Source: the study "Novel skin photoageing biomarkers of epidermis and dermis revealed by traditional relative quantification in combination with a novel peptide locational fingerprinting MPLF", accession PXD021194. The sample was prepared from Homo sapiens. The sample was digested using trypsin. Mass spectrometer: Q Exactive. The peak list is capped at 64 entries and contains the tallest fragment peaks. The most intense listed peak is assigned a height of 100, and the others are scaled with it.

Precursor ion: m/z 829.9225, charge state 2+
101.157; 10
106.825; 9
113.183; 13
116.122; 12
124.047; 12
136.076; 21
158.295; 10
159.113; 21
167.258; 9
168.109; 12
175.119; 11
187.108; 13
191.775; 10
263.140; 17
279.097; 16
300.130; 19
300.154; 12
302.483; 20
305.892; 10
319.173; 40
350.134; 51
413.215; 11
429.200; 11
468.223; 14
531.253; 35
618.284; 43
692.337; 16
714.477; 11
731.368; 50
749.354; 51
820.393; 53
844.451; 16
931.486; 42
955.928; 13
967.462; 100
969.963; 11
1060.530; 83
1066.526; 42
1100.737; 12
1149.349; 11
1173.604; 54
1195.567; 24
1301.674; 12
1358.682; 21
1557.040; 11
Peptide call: SVNGQIESLISPDGSR (prob. 99%)
Modified residues: none
Theoretical neutral mass: 1657.8271 Da
Precursor mass error: +2.0 ppm
Intensity explained: 44%
Bonds covered: 12 of 15
Protein match: Collagen alpha-1(III) chain (COL3A1, P02461)
Residues: 1240-1255
Fragment annotation: {"y_10+": 1060.530, "y_11+": 1173.604, "y_7+": 731.368, "y_6+": 618.284, "y_9+": 931.486, "y_3+": 319.173, "y_5+": 531.253, "y_13+": 1358.682, "a_2+": 159.113, "internal-NGQ": 300.130, "y_8+": 844.451, "b_5-H2O+": 468.223, "b_2+": 187.108, "y_12+": 1301.674, "internal-NGQI": 413.215, "y_1+": 175.119}
Another precursor seems to contribute: YDALEVFAGSGTSGQR, 2+, precursor 829.40. Ions: b_2+ 279.097, b_3+ 350.134, y_7+ 692.337, y_8+ 749.354, y_9+ 820.393, y_10+ 967.462, y_11+ 1066.526, y_12+ 1195.567